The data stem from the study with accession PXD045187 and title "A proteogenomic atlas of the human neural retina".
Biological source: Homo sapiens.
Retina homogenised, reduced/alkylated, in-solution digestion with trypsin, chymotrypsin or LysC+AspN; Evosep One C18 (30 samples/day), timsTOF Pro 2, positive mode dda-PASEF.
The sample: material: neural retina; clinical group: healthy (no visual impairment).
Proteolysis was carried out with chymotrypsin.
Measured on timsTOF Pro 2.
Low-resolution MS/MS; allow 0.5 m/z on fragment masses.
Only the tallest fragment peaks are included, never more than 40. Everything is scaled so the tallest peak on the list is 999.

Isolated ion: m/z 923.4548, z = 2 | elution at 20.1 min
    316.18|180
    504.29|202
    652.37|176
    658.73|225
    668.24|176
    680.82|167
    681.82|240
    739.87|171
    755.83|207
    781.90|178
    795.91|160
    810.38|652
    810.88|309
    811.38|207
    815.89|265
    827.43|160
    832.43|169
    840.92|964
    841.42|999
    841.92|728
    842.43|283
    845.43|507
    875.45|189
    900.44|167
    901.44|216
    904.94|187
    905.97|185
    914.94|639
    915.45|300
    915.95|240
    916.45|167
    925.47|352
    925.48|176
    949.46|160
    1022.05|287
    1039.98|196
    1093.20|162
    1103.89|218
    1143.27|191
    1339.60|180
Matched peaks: 900.44 [y7]; 810.38 [y13++]; 845.43 [b7]; 840.92 [b14++]; 827.43 [b7-H2O]; 914.94 [p-H2O++]
Likeliest peptide: LIKNC[+57.0215]SETQYESKVF, very likely, 90%
Modifications: carbamidomethylation on C5 | Precursor error: -1.5 ppm | Bond coverage: 4 of 14 | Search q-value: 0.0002 | Source protein: 14-3-3 protein gamma (YWHAG, P61981) | Location: 108-122 | Precursor neutral mass: 1844.895 Da | Order not fixed by the main ion series: K3-E7, Q9-V14